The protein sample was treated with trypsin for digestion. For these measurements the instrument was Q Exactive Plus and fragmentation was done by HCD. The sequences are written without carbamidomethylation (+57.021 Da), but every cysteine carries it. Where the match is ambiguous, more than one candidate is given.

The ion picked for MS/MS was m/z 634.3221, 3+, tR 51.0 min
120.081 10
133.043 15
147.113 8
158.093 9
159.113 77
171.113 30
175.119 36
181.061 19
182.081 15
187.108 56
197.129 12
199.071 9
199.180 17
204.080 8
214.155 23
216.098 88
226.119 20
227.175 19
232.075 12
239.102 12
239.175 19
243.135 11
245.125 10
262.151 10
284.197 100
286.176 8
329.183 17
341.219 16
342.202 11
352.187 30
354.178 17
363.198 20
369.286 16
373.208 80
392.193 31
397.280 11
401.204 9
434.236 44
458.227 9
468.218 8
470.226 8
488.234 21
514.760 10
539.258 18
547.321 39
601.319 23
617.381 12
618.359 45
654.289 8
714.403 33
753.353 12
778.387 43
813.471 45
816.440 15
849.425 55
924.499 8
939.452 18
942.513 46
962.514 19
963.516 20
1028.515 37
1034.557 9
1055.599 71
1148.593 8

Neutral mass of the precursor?
Computed: 1899.944 Da. Method: (m/z − 1.00728) × 3.

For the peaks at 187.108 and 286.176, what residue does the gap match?
For a gap of 99.068, the match is valine (V), with residue mass 99.068.

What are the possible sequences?
SVVDPQQNALACALATSR
How sure: 0.99
Not ruled out: none

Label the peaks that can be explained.
* 133.043 = C(cam) immonium
* 158.093 = y1-NH3
* 159.113 = a2
* 175.119 = y1
* 187.108 = b2
* 245.125 = y2-NH3
* 262.151 = y2
* 286.176 = b3
* 354.178 = internal PQQ
* 363.198 = y3
* 373.208 = a4
* 401.204 = b4
* 434.236 = y4
* 468.218 = internal PQQN
* 539.258 = internal PQQNA
* 547.321 = y5
* 618.359 = y6
* 778.387 = y7
* 849.425 = y8
* 939.452 = b9
* 962.514 = y9
* 963.516 = y9 M+1

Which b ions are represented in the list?
b2, b3, b4 and b9.